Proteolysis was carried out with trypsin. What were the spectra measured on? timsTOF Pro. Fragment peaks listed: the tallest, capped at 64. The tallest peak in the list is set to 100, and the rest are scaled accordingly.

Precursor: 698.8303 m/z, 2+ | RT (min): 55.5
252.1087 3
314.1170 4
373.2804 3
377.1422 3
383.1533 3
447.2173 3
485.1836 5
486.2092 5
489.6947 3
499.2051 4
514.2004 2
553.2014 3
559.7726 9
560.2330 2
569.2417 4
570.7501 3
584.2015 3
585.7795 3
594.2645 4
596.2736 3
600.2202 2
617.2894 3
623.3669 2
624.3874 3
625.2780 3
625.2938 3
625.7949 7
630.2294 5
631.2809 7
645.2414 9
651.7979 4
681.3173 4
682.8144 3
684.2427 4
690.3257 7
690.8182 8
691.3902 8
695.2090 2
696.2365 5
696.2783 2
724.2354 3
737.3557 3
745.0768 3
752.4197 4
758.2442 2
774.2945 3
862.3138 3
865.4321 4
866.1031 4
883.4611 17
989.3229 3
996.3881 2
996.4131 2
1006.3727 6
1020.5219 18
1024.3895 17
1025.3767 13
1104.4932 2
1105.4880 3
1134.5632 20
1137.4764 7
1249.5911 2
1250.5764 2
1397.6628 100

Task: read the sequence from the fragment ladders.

For the precursor at m/z 698.8303 in charge state 2+, the neutral mass is 1395.646 Da.

y-ion series, C-terminus onward, starting at 19.018 (water plus a proton):
y(n) 373.2804: +354.2626 = an unread stretch
y(n) 623.3669: +250.0865 = perhaps S + Y (order unknown)
y(n) 752.4197: +129.0528 = E
y(n) 883.4611: +131.0414 = M
y(n) 1020.5219: +137.0608 = H
y(n) 1134.5632: +114.0413 = N
y(n) 1249.5911: +115.0279 = D
What remains between the final y ion and the whole peptide (MH+)? 147.06 = F

b series, N-terminal residue first, counted from a proton (1.007):
b(n) 377.1422: +376.1349 = an unread stretch
b(n) 514.2004: +137.0582 = H
b(n) 645.2414: +131.0410 = M
b(n) 774.2945: +129.0531 = E
b(n) 1024.3895: +250.0950 = perhaps S + Y (order unknown)
b(n) 1137.4764: +113.0869 = L/I
(MH+ - H2O) less the final b ion: 241.17 = perhaps K + L/I (order unknown)

These singly charged ions give only part of the sequence: FDNHME(250.0950 Da)L(241.17 Da). Mass does not tell L from I, so L stands for either.

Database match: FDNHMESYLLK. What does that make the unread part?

- SY: calculated 250.095, observed 250.0950
- LK: calculated 241.179, observed 241.17
Peptide mass: 1395.649 Da (calculated).

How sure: confident, 99%
Assigned peaks: 314.1170 b5-H2O++, 373.2804 y3, 377.1422 b3, 383.1533 internal NHM, 485.1836 internal HMES, 486.2092 a4, 514.2004 b4, 560.2330 b9-H2O++, 569.2417 b9++, 623.3669 y5, 625.2938 y10++, 645.2414 b5, 690.3257 precursor-NH3++, 752.4197 y6, 774.2945 b6, 865.4321 y7-H2O, 883.4611 y7, 996.3881 a8, 1006.3727 b8-H2O, 1020.5219 y8, 1024.3895 b8, 1134.5632 y9, 1137.4764 b9, 1249.5911 y10